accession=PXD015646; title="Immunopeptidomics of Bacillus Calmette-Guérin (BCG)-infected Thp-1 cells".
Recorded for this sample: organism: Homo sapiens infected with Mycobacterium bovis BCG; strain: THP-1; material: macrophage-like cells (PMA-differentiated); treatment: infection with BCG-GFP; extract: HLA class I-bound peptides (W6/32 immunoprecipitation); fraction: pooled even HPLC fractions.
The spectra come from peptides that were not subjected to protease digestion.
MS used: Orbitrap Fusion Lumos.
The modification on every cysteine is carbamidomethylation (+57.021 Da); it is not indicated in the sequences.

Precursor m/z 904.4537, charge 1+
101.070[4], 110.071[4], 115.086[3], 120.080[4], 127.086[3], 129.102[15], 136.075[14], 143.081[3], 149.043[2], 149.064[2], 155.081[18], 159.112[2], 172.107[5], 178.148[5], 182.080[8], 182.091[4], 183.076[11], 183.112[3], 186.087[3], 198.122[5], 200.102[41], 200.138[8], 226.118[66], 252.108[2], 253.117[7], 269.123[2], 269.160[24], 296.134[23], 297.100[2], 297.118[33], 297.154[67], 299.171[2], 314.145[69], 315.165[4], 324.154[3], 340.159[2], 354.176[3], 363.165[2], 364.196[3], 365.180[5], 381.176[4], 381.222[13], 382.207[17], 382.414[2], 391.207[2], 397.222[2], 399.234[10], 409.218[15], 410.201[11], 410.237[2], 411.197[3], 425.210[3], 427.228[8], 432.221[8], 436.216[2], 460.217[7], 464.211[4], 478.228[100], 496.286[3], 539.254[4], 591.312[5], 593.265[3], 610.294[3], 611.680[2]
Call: QANIPGAAY (confident, 99%)
Modifications: none | Chemical formula: C40H61N11O13 | Mass error: +1.5 ppm | Explained intensity: 67% | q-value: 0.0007 | Source protein: Cell adhesion molecule CEACAM4 (CEACAM4, O75871) | Precursor neutral mass: 903.446 Da
Ions assigned:
a1	101.070
internal AA-CO	115.086
internal PG-CO	127.086
imm Y	136.075
internal AA	143.081
internal PG	155.081
a2	172.107
y1	182.080
internal AN	186.087
b2	200.102
internal PGA	226.118
y2	253.117
internal PGAA	297.154
internal ANI	299.171
b3	314.145
y3	324.154
y4-H2O	363.165
y4	381.176
internal NIPG	382.207
a4	399.234
b4-H2O	409.218
b4-NH3	410.201
b4	427.228
y5	478.228
y6	591.312